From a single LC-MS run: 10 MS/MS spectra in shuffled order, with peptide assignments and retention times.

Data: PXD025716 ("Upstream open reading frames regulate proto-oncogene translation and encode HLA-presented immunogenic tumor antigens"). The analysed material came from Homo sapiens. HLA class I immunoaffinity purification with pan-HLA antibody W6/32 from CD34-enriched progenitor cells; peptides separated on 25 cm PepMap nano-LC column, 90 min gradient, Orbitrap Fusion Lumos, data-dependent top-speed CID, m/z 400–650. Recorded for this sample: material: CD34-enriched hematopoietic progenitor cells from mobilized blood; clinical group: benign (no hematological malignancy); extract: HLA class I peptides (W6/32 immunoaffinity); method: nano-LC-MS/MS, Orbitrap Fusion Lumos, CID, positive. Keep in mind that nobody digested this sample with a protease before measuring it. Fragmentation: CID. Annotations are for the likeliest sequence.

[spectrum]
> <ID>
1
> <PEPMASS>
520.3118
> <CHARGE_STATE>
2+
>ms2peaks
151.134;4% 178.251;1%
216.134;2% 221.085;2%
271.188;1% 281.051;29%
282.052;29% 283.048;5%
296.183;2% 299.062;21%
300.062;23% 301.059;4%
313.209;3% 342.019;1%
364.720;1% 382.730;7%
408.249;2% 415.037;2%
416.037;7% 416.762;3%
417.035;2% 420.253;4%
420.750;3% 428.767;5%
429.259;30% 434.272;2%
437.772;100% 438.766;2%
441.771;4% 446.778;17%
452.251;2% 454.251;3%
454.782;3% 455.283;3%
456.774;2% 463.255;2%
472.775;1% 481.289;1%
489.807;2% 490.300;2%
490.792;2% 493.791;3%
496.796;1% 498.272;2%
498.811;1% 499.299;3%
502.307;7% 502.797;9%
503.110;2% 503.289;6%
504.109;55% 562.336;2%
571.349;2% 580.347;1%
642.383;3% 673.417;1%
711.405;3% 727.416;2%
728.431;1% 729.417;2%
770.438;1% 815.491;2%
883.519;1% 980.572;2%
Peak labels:
ion	m/z
b2-NH3	296.183
b2	313.209
b6-H2O++	364.720
b7-H2O++	428.767
b7-NH3++	429.259
b7++	437.772
y4	452.251
y5-H2O	562.336
b4-NH3	571.349
y5	580.347
b5-NH3	642.383
y6	727.416
b6-H2O	728.431
b6-NH3	729.417
y7	883.519
Call: RRFKASKF [99%]
Elution time: 13.9 minutes

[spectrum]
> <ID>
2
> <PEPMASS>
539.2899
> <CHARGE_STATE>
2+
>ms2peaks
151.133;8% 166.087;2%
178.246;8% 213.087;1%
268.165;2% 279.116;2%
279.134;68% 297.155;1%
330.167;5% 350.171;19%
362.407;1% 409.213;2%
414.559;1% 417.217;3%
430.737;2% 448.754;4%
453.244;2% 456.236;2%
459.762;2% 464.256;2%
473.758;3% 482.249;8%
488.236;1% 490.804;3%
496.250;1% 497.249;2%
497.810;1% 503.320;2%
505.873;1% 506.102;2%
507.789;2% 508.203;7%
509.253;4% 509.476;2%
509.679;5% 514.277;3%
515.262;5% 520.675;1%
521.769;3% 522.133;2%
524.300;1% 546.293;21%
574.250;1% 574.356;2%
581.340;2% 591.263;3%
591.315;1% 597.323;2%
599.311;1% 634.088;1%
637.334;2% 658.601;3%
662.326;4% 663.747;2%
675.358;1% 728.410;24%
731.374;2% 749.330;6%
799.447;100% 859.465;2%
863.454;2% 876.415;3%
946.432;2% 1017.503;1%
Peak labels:
ion	m/z
internal PVA	268.165
y2	279.134
y3	350.171
b9++	448.754
b5-H2O	514.277
b5-NH3	515.262
y5	546.293
b7	728.410
y7	731.374
b8	799.447
y8	859.465
Call: FAKGQPVAPY [99%]
Elution time: 34.1 minutes

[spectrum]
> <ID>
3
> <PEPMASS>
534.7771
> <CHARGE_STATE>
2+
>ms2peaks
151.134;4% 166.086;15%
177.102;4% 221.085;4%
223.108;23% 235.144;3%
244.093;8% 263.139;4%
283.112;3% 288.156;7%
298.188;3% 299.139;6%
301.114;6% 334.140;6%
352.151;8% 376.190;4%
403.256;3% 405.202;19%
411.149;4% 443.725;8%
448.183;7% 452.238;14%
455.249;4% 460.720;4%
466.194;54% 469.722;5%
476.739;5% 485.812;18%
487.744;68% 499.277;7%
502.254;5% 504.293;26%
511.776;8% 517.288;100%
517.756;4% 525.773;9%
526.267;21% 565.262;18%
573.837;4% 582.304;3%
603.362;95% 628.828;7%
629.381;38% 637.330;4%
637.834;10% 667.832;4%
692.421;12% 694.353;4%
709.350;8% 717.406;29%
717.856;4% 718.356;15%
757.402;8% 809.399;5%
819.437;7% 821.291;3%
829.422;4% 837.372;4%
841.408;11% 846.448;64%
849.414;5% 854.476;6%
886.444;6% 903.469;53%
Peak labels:
ion	m/z
y1	166.086
y2	223.108
internal NE	244.093
internal NEG	301.114
y3-H2O	334.140
y3	352.151
b8-NH3++	443.725
y4-H2O	448.183
b8++	452.238
y4	466.194
b4	504.293
prec-H2O++	525.773
prec-NH3++	526.267
y5	565.262
b5	603.362
b6	717.406
b7-NH3	829.422
y7	841.408
b7	846.448
b8-NH3	886.444
b8	903.469
Call: ARYLVNEGF [99%]
Elution time: 46.8 minutes

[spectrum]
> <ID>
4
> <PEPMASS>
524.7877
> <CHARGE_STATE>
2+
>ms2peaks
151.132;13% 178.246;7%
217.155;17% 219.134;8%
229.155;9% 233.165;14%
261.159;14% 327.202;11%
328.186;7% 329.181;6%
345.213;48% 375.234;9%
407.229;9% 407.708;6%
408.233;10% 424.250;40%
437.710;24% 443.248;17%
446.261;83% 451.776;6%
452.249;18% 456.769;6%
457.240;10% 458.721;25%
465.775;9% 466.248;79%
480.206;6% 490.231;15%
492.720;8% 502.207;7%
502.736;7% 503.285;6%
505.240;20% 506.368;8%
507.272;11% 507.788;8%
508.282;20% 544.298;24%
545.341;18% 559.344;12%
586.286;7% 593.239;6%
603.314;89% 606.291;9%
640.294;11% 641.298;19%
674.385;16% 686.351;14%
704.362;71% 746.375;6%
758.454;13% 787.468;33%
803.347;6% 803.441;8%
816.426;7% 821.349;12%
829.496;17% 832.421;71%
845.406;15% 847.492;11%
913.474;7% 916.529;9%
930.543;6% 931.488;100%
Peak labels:
ion	m/z
y2	217.155
y3-H2O	327.202
y3-NH3	328.186
internal TQV	329.181
y3	345.213
y4	446.261
b4	490.231
y5	559.344
b5-NH3	586.286
b5	603.314
b6-H2O	686.351
b6	704.362
b7	832.421
b8-H2O	913.474
b8	931.488
Call: VFDQLTQVV [99%]
Elution time: 73.0 minutes

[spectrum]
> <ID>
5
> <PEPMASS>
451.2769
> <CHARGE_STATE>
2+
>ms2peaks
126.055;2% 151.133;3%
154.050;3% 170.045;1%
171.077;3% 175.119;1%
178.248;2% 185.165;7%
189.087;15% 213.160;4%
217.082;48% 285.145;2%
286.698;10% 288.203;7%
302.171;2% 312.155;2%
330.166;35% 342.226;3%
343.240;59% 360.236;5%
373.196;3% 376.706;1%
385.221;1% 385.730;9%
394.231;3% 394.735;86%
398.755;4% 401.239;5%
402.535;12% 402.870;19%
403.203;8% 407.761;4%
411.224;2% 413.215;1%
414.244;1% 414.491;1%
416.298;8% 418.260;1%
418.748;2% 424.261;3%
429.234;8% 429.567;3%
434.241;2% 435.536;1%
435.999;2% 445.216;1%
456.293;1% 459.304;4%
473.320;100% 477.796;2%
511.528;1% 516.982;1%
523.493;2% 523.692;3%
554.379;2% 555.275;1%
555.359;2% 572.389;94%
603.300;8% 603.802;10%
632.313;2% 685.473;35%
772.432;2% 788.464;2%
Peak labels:
ion	m/z
internal IV-CO	185.165
a2	189.087
internal IV	213.160
b2	217.082
y5++	286.698
y2	288.203
a3	302.171
b3-H2O	312.155
b3	330.166
internal GKR	342.226
y6++	343.240
b7++	385.730
y7-H2O++	398.755
a4	401.239
y7++	407.761
b4-H2O	411.224
y3	416.298
b4	429.234
y4-NH3	456.293
y4	473.320
y5-NH3	555.359
y5	572.389
y6	685.473
Call: SEIVGKRI [99%]
Elution time: 18.4 minutes

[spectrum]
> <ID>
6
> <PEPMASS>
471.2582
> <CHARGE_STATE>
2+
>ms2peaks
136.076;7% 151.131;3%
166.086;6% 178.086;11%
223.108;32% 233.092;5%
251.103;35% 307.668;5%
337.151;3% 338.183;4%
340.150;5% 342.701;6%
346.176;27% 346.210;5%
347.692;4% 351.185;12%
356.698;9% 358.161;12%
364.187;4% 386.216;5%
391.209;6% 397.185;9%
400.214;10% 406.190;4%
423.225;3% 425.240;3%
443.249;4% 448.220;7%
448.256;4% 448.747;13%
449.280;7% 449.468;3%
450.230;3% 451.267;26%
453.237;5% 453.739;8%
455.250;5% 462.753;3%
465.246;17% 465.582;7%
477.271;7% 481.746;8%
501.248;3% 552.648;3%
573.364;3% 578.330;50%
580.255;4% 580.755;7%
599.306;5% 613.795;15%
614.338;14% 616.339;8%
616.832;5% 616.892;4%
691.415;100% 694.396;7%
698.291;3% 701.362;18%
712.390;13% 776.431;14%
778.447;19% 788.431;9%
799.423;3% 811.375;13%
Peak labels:
ion	m/z
imm. Y	136.076
y1	166.086
a2	223.108
b2-H2O	233.092
b2	251.103
y3	337.151
b3-H2O	346.176
y6++	346.210
b3	364.187
y4-NH3	448.220
a4	449.280
y4	465.246
b4	477.271
y5	578.330
y6	691.415
b7	776.431
y7	778.447
Call: YSLIKGNF [99%]
Elution time: 49.0 minutes

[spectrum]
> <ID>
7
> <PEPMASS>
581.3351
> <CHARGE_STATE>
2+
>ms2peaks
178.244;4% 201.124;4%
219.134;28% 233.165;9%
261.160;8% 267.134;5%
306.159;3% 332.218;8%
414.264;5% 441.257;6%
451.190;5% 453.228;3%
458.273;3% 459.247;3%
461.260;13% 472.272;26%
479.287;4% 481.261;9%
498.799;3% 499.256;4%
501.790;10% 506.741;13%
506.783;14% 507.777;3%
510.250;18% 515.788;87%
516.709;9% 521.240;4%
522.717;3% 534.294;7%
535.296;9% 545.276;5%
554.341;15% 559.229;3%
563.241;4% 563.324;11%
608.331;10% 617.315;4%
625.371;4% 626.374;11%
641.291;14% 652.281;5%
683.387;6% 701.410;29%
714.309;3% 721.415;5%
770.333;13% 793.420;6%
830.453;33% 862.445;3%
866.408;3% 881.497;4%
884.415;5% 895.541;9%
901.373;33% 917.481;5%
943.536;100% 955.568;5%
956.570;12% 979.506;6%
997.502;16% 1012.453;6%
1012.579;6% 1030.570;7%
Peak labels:
ion	m/z
y2-H2O	201.124
y2	219.134
internal LF-CO	233.165
internal LF	261.160
y3	332.218
b4	441.257
y4	461.260
b8++	472.272
b9-H2O++	506.783
b9++	515.788
b5	554.341
y5	608.331
b6	701.410
y6	721.415
b7	830.453
b8	943.536
b9	1030.570
Call: GRVQLFEISL [99%]
Elution time: 75.7 minutes

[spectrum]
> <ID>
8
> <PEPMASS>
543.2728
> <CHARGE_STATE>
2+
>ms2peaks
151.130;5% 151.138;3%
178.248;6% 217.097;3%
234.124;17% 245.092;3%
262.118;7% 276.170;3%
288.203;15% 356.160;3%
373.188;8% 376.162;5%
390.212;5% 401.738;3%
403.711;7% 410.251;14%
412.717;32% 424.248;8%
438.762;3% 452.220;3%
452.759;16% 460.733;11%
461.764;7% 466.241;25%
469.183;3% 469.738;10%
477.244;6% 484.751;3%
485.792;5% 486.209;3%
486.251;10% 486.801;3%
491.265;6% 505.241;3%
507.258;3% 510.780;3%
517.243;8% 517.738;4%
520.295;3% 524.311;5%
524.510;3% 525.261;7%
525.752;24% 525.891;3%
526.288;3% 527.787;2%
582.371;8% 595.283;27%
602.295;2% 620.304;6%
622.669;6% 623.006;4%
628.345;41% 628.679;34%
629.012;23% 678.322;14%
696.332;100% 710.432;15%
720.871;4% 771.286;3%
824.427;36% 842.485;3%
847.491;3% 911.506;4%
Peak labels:
ion	m/z
a2	234.124
b2-NH3	245.092
b2	262.118
internal FK	276.170
b3-NH3	373.188
b3	390.212
y7-H2O++	403.711
y7++	412.717
b8-NH3++	452.220
b8++	460.733
y4	466.241
y8-H2O++	477.244
y8++	486.251
b4	491.265
y5	595.283
b5-H2O	602.295
b5	620.304
y6-H2O	678.322
y6	696.332
y7	824.427
Call: NFKTEGSRF [99%]
Elution time: 21.1 minutes

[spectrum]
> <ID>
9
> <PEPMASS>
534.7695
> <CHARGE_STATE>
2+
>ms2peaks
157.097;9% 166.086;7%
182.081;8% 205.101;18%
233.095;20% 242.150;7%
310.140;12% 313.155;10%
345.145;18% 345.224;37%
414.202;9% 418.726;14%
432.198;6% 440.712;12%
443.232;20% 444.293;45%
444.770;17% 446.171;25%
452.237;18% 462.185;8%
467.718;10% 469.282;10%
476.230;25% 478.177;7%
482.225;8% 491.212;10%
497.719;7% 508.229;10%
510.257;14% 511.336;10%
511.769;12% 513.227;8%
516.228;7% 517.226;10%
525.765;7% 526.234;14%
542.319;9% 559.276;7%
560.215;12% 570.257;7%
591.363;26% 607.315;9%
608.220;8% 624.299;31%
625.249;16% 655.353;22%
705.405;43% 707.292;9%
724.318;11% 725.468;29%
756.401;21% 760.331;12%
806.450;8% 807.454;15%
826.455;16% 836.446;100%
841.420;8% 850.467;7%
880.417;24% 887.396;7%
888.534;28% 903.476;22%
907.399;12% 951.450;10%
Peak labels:
ion	m/z
a2	205.101
b2	233.095
y3	345.224
y7++	418.726
b7-NH3++	432.198
b7++	440.712
y4	444.293
b8-NH3++	467.718
b8++	476.230
b4	478.177
prec-H2O++	525.765
y5	591.363
b5-NH3	608.220
b5	625.249
y6	705.405
b6-NH3	707.292
b6	724.318
y7	836.446
b7	880.417
b8	951.450
Call: TMMNFVRAV [99%]
Elution time: 56.2 minutes

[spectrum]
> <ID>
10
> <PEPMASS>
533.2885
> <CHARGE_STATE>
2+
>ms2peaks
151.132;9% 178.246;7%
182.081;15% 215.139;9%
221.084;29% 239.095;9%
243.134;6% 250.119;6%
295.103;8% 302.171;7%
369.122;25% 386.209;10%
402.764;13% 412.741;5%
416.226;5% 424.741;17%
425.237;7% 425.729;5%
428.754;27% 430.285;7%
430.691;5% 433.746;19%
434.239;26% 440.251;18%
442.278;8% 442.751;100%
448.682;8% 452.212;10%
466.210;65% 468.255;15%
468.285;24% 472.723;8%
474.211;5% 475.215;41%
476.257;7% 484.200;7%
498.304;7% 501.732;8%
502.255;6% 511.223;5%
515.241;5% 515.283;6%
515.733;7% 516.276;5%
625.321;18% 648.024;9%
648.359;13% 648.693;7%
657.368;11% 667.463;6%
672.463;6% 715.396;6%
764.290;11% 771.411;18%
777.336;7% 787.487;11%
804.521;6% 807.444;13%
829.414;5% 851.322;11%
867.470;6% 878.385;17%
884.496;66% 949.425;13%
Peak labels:
ion	m/z
y1	182.081
internal LTS	302.171
b7++	386.209
b8-H2O++	433.746
b8-NH3++	434.239
b4	442.278
b8++	442.751
b6	657.368
b7	771.411
b8-NH3	867.470
b8	884.496
Call: ARLTSQNLY [99%]
Elution time: 33.6 minutes